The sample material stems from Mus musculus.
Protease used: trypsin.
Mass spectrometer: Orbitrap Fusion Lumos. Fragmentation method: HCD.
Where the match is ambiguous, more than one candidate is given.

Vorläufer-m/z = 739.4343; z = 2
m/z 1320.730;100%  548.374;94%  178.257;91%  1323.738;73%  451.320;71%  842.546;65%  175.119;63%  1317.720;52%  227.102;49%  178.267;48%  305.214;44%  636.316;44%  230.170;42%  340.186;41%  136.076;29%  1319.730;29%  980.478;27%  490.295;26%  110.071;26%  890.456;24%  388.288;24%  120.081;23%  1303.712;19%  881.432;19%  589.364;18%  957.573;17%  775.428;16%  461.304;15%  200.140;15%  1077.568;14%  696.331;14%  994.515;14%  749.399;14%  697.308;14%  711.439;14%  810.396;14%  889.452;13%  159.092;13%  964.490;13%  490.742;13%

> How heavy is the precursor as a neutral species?
1476.854 Da, from (m/z − 1.00728) × 2.

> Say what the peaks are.
mz,ion
175.119,y1 +R
842.546,y7
957.573,y8 +D
636.316,b3 +[TMTpro]-SED
749.399,b4 +L
964.490,b6 +QS
1077.568,b7 +L
305.214,tag ion

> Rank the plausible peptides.
[TMTpro]-SEDLQSLLLR
Chance of being right: 99%

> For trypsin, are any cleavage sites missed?
Count: 0.